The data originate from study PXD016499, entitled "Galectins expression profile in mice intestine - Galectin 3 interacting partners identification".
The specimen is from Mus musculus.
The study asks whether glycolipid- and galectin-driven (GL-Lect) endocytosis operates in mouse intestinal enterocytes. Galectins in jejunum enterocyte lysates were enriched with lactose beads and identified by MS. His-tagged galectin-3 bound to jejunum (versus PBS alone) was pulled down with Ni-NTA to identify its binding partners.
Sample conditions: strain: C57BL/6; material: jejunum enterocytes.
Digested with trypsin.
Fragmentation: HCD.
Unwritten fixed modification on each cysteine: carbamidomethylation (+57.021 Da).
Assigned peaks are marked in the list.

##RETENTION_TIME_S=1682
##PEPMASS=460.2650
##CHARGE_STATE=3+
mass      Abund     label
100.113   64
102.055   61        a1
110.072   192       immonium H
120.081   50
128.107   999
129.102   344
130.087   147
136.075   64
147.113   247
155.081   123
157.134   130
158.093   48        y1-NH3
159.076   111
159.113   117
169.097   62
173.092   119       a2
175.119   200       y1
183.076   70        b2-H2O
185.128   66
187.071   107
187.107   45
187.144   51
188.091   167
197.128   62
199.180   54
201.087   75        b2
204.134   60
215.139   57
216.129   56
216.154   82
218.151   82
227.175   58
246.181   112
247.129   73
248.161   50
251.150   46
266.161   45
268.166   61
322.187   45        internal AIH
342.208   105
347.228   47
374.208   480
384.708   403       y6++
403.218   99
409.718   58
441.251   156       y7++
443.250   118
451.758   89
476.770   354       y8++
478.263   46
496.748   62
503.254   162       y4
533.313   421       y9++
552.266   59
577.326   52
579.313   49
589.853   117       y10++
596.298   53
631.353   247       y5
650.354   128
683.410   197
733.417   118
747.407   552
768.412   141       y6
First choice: EAILAIHKEAQR
Confidence: 99%
Modifications: none | Monoisotopic mass: 1377.7728 Da | Intensity explained: 32% | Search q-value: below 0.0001 | Protein match: Alpha-actinin-4 (Actn4, P57780) | Location: 586-597 | Observed mass: 1377.773 Da | Order taken from the database: E1-A2, E9-Q11